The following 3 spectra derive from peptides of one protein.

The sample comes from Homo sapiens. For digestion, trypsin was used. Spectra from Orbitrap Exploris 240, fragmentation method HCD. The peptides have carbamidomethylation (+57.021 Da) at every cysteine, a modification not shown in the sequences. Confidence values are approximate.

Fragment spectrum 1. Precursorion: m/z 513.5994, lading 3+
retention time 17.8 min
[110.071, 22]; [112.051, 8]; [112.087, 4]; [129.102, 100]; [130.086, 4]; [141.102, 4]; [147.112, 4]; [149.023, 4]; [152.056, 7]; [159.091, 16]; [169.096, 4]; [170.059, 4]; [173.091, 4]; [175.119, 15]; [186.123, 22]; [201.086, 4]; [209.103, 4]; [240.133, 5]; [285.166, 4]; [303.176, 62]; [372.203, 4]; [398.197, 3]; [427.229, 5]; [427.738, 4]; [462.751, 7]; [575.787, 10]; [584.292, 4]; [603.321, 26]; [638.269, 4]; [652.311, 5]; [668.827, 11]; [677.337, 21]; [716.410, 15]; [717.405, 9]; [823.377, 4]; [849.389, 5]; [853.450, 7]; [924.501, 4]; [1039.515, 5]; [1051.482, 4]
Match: GKWQDAHLGKDQR, 99%
Peak assignments:
[110.071, 22] H immonium; [112.051, 8] ?; [112.087, 4] R-NH3 immonium; [129.102, 100] ?; [130.086, 4] ?; [141.102, 4] ?; [147.112, 4] ?; [149.023, 4] ?; [152.056, 7] ?; [159.091, 16] W immonium; [169.096, 4] b2-NH3; [170.059, 4] ?; [173.091, 4] ?; [175.119, 15] y1; [186.123, 22] b2; [201.086, 4] ?; [209.103, 4] internal-AH; [240.133, 5] ?; [285.166, 4] y2-H2O; [303.176, 62] y2; [372.203, 4] b3; [398.197, 3] ?; [427.229, 5] y7++; [427.738, 4] ?; [462.751, 7] y8++; [575.787, 10] y10-NH3++; [584.292, 4] y10++; [603.321, 26] y5; [638.269, 4] ?; [652.311, 5] ?; [668.827, 11] y11-NH3++; [677.337, 21] y11++; [716.410, 15] y6; [717.405, 9] ?; [823.377, 4] b7; [849.389, 5] ?; [853.450, 7] y7; [924.501, 4] y8; [1039.515, 5] y9; [1051.482, 4] ?

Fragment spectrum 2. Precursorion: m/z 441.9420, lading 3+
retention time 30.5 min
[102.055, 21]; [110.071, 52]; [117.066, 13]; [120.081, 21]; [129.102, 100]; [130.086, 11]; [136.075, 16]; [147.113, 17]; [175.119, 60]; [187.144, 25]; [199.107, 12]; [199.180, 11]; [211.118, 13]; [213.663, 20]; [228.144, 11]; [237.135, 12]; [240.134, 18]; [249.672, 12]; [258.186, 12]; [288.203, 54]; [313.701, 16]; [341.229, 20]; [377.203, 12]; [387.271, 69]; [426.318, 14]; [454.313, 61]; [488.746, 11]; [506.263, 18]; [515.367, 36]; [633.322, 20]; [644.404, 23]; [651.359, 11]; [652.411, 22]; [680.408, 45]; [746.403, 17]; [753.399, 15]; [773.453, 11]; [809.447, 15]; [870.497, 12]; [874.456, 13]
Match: ARILPEEKVLR, 99%
Peak assignments:
[102.055, 21] E immonium; [110.071, 52] ?; [117.066, 13] ?; [120.081, 21] ?; [129.102, 100] ?; [130.086, 11] ?; [136.075, 16] ?; [147.113, 17] ?; [175.119, 60] y1; [187.144, 25] ?; [199.107, 12] ?; [199.180, 11] ?; [211.118, 13] b2-NH3; [213.663, 20] ?; [228.144, 11] b2; [237.135, 12] ?; [240.134, 18] ?; [249.672, 12] y4-NH3++; [258.186, 12] y4++; [288.203, 54] y2; [313.701, 16] y5-H2O++; [341.229, 20] b3; [377.203, 12] ?; [387.271, 69] y3; [426.318, 14] a4; [454.313, 61] b4; [488.746, 11] ?; [506.263, 18] ?; [515.367, 36] y4; [633.322, 20] ?; [644.404, 23] y5; [651.359, 11] ?; [652.411, 22] a6; [680.408, 45] b6; [746.403, 17] ?; [753.399, 15] ?; [773.453, 11] y6; [809.447, 15] b7; [870.497, 12] y7; [874.456, 13] ?

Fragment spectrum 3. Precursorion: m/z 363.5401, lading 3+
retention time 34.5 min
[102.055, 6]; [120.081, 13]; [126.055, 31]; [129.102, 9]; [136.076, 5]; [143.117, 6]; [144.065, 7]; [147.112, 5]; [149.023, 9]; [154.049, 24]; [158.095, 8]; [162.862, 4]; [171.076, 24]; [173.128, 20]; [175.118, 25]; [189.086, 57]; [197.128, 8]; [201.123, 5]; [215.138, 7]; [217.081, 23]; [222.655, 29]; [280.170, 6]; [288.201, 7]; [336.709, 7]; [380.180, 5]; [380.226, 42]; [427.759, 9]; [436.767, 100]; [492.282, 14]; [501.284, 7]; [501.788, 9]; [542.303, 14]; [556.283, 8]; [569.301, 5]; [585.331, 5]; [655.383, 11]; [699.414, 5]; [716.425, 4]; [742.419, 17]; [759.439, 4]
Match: SELSLDRLR, 99%
Peak assignments:
[102.055, 6] E immonium; [120.081, 13] ?; [126.055, 31] ?; [129.102, 9] ?; [136.076, 5] ?; [143.117, 6] ?; [144.065, 7] ?; [147.112, 5] ?; [149.023, 9] ?; [154.049, 24] ?; [158.095, 8] ?; [162.862, 4] ?; [171.076, 24] ?; [173.128, 20] internal-LS-CO; [175.118, 25] y1; [189.086, 57] a2; [197.128, 8] ?; [201.123, 5] internal-LS; [215.138, 7] ?; [217.081, 23] b2; [222.655, 29] y3++; [280.170, 6] y4++; [288.201, 7] y2; [336.709, 7] y5++; [380.180, 5] ?; [380.226, 42] y6++; [427.759, 9] y7-H2O++; [436.767, 100] y7++; [492.282, 14] y8-H2O++; [501.284, 7] y8++; [501.788, 9] y8++ iso1; [542.303, 14] y4-NH3; [556.283, 8] ?; [569.301, 5] ?; [585.331, 5] ?; [655.383, 11] y5-NH3; [699.414, 5] ?; [716.425, 4] ?; [742.419, 17] y6-NH3; [759.439, 4] y6

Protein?
DNA-directed RNA polymerase I subunit RPA1 (POLR1A, O95602).